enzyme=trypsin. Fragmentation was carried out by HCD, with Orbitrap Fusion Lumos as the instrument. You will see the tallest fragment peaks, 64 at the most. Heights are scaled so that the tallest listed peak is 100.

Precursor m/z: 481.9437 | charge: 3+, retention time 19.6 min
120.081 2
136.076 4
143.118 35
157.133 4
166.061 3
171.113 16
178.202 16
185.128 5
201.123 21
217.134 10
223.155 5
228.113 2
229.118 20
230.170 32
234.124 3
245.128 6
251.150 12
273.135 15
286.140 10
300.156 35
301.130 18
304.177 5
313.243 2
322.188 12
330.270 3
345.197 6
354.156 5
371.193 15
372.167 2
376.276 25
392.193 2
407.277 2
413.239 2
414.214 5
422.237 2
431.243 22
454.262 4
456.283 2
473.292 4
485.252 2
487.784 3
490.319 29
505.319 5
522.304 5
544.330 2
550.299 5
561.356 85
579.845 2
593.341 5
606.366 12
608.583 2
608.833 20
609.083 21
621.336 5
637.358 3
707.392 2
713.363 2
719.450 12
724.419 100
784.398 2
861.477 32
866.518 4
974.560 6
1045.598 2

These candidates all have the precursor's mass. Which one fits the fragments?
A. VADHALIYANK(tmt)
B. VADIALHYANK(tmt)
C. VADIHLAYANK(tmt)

VADIALHYANK(tmt) (B). b and y ions matched in the spectrum: 8 for A, 13 for B and 9 for C.

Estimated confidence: very high
What each peak is:
| m/z | ion |
|---|---|
| 136.076 | Y immonium |
| 143.118 | a2 |
| 157.133 | internal IA-28 |
| 171.113 | b2 |
| 185.128 | internal IA |
| 201.123 | internal DI-28 |
| 223.155 | internal LH-28 |
| 229.118 | internal DI |
| 230.170 | intact tag |
| 251.150 | internal LH |
| 273.135 | internal HY-28 |
| 286.140 | b3 |
| 300.156 | internal ADI |
| 301.130 | internal HY |
| 322.188 | internal ALH |
| 371.193 | internal ADIA |
| 372.167 | internal HYA |
| 376.276 | y1 |
| 413.239 | internal DIAL |
| 414.214 | internal LHY |
| 431.243 | y5^2 |
| 473.292 | y2-17 |
| 485.252 | internal ALHY |
| 487.784 | y6^2 |
| 490.319 | y2 |
| 544.330 | y3-17 |
| 561.356 | y3 |
| 579.845 | y8^2 |
| 637.358 | y9^2 |
| 707.392 | y4-17 |
| 724.419 | y4 |
| 861.477 | y5 |
| 974.560 | y6 |
| 1045.598 | y7 |